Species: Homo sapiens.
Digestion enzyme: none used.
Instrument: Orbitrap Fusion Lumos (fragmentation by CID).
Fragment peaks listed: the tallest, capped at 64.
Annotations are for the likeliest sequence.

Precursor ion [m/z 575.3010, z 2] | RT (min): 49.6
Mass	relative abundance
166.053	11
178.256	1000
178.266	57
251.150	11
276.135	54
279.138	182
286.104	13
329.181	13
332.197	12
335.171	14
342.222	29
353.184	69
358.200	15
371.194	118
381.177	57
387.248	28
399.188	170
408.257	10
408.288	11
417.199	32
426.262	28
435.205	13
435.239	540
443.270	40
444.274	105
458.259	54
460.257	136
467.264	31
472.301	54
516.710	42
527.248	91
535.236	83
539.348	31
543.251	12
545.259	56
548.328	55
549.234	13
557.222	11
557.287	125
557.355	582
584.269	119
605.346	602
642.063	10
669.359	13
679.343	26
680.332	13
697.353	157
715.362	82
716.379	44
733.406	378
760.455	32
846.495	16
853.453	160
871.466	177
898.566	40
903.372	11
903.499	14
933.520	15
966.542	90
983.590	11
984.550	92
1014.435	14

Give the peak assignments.
166.053 is y1, 279.138 is y2, 286.104 is b3-H2O, 329.181 is int. SIQ, 399.188 is b4-H2O, 417.199 is b4, 435.239 is y3, 458.259 is y8-H2O²⁺, 467.264 is y8²⁺, 527.248 is b5-H2O, 545.259 is b5, 548.328 is y4, 584.269 is b6-H2O, 605.346 is y5, 697.353 is b7-H2O, 715.362 is b7, 716.379 is y6-NH3, 733.406 is y6, 846.495 is y7, 853.453 is b8-H2O, 871.466 is b8, 933.520 is y8, 966.542 is b9-H2O, 984.550 is b9

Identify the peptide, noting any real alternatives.
ESSIQGLRIM[+15.9949] (confident, 99%)